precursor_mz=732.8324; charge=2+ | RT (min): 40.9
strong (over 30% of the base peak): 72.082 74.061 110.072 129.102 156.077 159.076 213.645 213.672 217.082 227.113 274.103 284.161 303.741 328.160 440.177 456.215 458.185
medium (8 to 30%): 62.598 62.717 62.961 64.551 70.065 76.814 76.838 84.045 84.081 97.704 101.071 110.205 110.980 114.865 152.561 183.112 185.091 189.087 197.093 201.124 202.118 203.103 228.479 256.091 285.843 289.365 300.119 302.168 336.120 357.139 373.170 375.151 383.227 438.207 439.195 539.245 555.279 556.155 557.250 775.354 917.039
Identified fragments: 156.077: y1 +H | 227.113: y2 +A | 328.160: y3 +T | 456.215: y4 +Q | 555.279: y5 +V | 159.076: b2 +TG | 274.103: b3 +D | 375.151: b4 +T | 438.207: y4-H2O | 439.195: y4-NH3 | 256.091: b3-H2O | 357.139: b4-H2O | 458.185: b5-H2O | 557.250: b6-H2O | 74.061: a1 | 183.112: TV-H2O internal | 185.091: TT-H2O internal | 189.087: DT-CO internal | 201.124: TV internal | 203.103: TT internal | 217.082: DT internal | 284.161: TTV-H2O internal | 302.168: TTV internal | 336.120: DGY internal | 373.170: TVDG internal | 72.082: immonium V | 84.045: immonium Q-NH3 | 101.071: immonium Q | 110.072: immonium H
Peptide candidates:
- TGDTTVDGYVQTAH (0.99)
Formula: C61H93N17O25
Calculated mass: 1463.6529 Da
Precursor mass error: -1.8 ppm
Explained intensity: 60%
Bond coverage: 8 of 13
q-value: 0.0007
Order not shown by the fragments: T1-G2, T5-Y9

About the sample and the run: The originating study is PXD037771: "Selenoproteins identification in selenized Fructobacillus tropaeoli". Organism of origin: Fructobacillus tropaeoli. The sample: strain: CRL 2034; material: cell-free extract; medium: MRSf; time: 24 h growth; extract: size-exclusion chromatography selenium peak fraction, trypsin digest. The peptides come from proteins digested with trypsin. These are HCD spectra acquired on Q Exactive HF.